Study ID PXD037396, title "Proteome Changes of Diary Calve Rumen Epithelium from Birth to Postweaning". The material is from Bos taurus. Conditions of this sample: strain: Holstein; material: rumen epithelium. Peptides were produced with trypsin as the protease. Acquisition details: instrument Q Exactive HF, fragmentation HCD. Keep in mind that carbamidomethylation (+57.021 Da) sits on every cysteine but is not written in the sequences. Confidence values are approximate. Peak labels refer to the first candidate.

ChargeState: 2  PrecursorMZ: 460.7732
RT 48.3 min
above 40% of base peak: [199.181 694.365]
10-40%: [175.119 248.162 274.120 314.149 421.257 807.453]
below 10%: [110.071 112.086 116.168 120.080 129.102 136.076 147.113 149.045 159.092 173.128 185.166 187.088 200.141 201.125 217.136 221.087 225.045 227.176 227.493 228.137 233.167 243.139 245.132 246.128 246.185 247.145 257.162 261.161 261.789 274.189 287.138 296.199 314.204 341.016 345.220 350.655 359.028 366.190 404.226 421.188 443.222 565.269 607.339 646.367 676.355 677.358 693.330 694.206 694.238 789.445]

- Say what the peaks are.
  y(1) +R 175.12, y(2) +V 274.19, y(3) +F 421.26, y(4) +W 607.34, y(5) +S 694.37, y(6) +I 807.45, y(6)^2 404.23, b(2) +II 227.18, b(3) +S 314.20, y(2)-NH3 257.16, y(5)-H2O 676.36, y(6)-H2O 789.45, b(3)-H2O 296.20, a(2) 199.18, int. IS-CO 173.13, int. IS 201.13, int. FV 247.15, int. SW 274.12, int. SWF 421.19, Imm-R-NH3 112.09, Imm-F 120.08, Imm-W 159.09

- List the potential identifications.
  IISWFVR
How sure: 0.99

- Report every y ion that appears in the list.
  y1, y2, y3, y4, y5 and y6.